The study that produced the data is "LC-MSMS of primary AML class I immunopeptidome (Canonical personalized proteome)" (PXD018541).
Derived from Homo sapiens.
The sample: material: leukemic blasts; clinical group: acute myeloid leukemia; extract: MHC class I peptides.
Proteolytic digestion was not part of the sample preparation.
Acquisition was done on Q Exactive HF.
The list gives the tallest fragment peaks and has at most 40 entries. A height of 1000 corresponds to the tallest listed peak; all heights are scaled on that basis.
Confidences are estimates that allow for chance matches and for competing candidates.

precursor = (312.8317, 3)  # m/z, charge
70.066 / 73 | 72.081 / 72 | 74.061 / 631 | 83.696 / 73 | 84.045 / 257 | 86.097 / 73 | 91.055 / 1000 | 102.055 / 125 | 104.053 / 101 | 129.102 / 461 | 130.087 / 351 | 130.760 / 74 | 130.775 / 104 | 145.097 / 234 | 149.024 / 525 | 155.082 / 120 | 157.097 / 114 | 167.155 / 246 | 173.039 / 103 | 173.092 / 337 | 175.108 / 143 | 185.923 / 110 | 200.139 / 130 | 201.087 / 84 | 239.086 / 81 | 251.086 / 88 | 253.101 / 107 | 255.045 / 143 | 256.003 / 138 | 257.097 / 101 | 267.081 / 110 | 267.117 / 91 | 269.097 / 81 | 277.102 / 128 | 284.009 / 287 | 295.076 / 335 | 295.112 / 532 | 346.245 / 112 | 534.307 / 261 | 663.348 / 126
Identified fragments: {"y1 2+ +K": 74.061, "y3 +AK": 346.245, "y5 +GM": 534.307, "y6 +E": 663.348, "y1-H2O": 129.102, "y1-NH3": 130.087, "a2": 175.108, "Imm-E-H2O": 84.045, "Imm-E": 102.055, "Imm-M": 104.053}
Ranking:
1) TTAEGMAKK | very high, 98%
Molecular formula: C38H69N11O14S; Calculated monoisotopic mass: 935.4746 Da; Precursor error: -1.4 ppm; Explained intensity: 31%; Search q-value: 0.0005; Measured neutral mass: 935.473 Da; Residues the ladder does not order: T1-A3, G5-M6, A7-K8